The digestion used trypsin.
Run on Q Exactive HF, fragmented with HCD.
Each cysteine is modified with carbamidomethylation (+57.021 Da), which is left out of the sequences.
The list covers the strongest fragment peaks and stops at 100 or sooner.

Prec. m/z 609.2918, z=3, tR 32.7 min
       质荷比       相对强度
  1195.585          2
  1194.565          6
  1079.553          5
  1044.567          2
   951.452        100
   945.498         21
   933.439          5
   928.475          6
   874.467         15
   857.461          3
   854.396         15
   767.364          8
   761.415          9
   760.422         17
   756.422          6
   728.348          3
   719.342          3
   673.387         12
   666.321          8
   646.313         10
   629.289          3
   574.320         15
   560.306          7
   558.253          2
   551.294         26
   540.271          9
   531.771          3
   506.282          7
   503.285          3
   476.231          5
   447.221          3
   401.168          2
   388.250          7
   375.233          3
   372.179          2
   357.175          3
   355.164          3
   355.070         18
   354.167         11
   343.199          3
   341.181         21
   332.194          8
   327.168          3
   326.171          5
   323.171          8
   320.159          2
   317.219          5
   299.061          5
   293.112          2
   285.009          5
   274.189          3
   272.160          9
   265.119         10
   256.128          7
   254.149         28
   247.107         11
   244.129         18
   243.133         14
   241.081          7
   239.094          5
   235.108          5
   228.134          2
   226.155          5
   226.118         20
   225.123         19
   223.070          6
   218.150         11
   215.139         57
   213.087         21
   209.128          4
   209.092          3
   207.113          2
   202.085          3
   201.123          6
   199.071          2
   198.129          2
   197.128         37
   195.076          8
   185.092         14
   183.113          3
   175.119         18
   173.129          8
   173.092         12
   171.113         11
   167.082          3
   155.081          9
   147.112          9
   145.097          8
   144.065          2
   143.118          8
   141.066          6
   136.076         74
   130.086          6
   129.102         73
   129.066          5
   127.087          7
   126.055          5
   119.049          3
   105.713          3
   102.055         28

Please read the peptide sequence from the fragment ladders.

With a charge of 3+, the precursor at m/z 609.2918 amounts to 1824.854 Da as a neutral molecule.

The y series goes from the C-terminus, and its starting value is water plus a proton (19.018):
y1 175.119: +156.101 = R
y2 274.189: +99.070 = V
y4 551.294: +277.105 = maybe N + Y; order not shown
y5 666.321: +115.027 = D
y6 767.364: +101.043 = T
y7 854.396: +87.032 = S
y8 951.452: +97.056 = P
y9 1079.553: +128.101 = K
y10 1194.565: +115.012 = D
Intact peptide (MH+) less the final y ion: 631.30 = unidentified residues

b-ion series, N-terminus onward, starting at 1.007 (a proton):
b2 243.133: +242.126 = maybe E + L/I, or K + N; order not shown
b3 372.179: +129.046 = E

Given the precursor mass, the b ion at 372.179 and the y ion at 1194.565 break bonds that are 260.12 apart: maybe L/I + M(+15.99), or P + Y; order not shown

That gives <gap 242.126>E<gap 260.12>DKPSTD<gap 277.105>VR; these steps do not settle the rest.

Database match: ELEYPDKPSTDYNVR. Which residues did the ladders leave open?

Gap 242.126 -> EL (242.127)
Gap 260.12 -> YP (260.116)
Gap 277.105 -> YN (277.106)
The whole peptide comes to 1824.853 Da, against 1824.854 measured.

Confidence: confident, 99%
Ions assigned: 175.119 = y1, 274.189 = y2, 551.294 = y4, 666.321 = y5, 767.364 = y6, 854.396 = y7, 951.452 = y8, 476.231 = y8^2+, 1079.553 = y9, 540.271 = y9^2+, 1194.565 = y10, 646.313 = y11^2+, 243.133 = b2, 372.179 = b3, 933.439 = y8-18, 531.771 = y9-17^2+, 719.342 = y12-17^2+, 225.123 = b2-18, 354.167 = b3-18, 629.289 = b11-18^2+, 102.055 = a1, 215.139 = a2, 341.181 = int. PDK, 401.168 = int. PSTD, 136.076 = imm. Y